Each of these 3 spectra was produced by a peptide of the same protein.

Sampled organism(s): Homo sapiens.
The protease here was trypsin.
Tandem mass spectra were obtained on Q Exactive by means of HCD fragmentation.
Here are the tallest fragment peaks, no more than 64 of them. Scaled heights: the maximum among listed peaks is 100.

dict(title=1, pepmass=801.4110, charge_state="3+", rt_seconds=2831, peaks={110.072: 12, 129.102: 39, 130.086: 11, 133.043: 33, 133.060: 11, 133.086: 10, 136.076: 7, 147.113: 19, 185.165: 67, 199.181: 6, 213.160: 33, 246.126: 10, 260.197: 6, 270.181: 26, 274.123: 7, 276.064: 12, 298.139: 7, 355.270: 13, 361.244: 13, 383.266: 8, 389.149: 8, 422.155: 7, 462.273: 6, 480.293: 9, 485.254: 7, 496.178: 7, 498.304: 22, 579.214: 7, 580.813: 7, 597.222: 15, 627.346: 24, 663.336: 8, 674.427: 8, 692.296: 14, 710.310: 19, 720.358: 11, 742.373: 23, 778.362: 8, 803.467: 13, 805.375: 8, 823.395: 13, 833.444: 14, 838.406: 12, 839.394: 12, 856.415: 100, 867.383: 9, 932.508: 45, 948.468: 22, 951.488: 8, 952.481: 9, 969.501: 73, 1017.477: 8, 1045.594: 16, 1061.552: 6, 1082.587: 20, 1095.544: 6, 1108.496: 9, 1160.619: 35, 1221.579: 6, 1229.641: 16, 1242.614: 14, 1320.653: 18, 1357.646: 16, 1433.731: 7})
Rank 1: VLGLKYEEIDC(cam)LINDEHTIK, confident
Annotated peaks:
110.072 imm. H
129.102 y1-H2O
130.086 y1-NH3
133.043 imm. C(cam)
136.076 imm. Y
147.113 y1
185.165 a2
213.160 b2
246.126 int. C(cam)L-CO
260.197 y2
270.181 b3
274.123 int. C(cam)L
276.064 int. DC(cam)
355.270 a4
361.244 y3
383.266 b4
389.149 int. IDC(cam)
422.155 int. YEE
462.273 int. GLKY
480.293 y4-H2O
485.254 y8(2+)
496.178 int. NDEH
498.304 y4
580.813 b10(2+)
627.346 y5
674.427 b6
742.373 y6
803.467 b7
838.406 y7-H2O
839.394 y7-NH3
856.415 y7
932.508 b8
951.488 y8-H2O
952.481 y8-NH3
969.501 y8
1045.594 b9
1082.587 y9
1095.544 y18(2+)
1160.619 b10
1242.614 y10
1320.653 b11
1357.646 y11
1433.731 b12

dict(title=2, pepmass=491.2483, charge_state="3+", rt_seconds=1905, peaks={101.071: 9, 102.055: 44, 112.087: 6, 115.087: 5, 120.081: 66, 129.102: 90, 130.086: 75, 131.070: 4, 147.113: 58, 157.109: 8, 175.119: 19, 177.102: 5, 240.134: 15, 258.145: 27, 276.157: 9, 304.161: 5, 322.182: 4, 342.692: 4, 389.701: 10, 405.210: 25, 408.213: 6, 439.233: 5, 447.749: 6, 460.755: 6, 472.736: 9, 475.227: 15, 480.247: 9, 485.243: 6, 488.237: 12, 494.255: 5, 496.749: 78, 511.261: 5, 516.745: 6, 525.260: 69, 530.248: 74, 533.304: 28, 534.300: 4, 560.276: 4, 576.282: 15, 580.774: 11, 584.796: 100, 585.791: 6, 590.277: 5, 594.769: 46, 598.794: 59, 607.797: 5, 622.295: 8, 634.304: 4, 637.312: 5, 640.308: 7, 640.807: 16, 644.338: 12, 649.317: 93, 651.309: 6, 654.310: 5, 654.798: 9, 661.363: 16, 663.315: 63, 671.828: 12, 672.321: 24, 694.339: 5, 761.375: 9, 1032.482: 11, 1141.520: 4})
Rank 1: RSSSGFRVDGFEK, confident
Annotated peaks:
102.055 imm. E
112.087 imm. R-NH3
120.081 imm. F
129.102 y1-H2O
130.086 y1-NH3
147.113 y1
258.145 y2-H2O
276.157 y2
389.701 b7(2+)
405.210 y3-H2O
439.233 b8(2+)
475.227 b5
480.247 y4
485.243 precursor-H2O(3+)
488.237 b9-NH3(2+)
496.749 b9(2+)
516.745 b10-NH3(2+)
525.260 b10(2+)
590.277 b11-NH3(2+)
598.794 b11(2+)
622.295 b6
649.317 y12-H2O(2+)
654.310 b12-H2O(2+)
654.798 b12-NH3(2+)
663.315 b12(2+)
694.339 y6
761.375 b7-NH3
1032.482 b10-NH3

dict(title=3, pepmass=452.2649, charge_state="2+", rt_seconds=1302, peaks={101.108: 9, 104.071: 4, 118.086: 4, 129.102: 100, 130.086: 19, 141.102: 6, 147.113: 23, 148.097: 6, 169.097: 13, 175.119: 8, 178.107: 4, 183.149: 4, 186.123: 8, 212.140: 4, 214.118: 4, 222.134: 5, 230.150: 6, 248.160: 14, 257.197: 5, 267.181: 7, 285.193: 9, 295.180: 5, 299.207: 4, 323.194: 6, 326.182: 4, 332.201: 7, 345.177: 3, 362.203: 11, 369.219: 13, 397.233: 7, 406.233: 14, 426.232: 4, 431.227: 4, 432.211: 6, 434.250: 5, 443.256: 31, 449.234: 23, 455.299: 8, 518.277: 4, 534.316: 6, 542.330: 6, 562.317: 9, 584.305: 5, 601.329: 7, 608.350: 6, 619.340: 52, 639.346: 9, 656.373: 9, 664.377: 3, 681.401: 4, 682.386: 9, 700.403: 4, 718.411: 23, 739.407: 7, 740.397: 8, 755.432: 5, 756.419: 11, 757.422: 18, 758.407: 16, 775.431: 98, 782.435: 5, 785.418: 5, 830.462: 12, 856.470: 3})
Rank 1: KGVGLSNTK, confident
Annotated peaks:
101.108 a1
129.102 y1-H2O
130.086 y1-NH3
147.113 y1
169.097 b2-NH3
186.123 b2
214.118 int. GVG
230.150 y2-H2O
248.160 y2
257.197 a3
267.181 b3-H2O
285.193 b3
345.177 y3-NH3
362.203 y3
431.227 y4-H2O
432.211 y4-NH3
449.234 y4
455.299 b5
542.330 b6
562.317 y5
601.329 y6-H2O
619.340 y6
639.346 b7-NH3
656.373 b7
700.403 y7-H2O
718.411 y7
739.407 b8-H2O
740.397 b8-NH3
757.422 b8
758.407 y8-NH3
775.431 y8

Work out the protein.
D-glucuronyl C5-epimerase (GLCE, O94923).

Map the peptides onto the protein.
RSSSGFRVDGFEK (42-54), VLGLKYEEIDCLINDEHTIK (99-118), KGVGLSNTK (360-368).

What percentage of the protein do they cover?
The protein has 617 residues and they cover 42 of them (7%).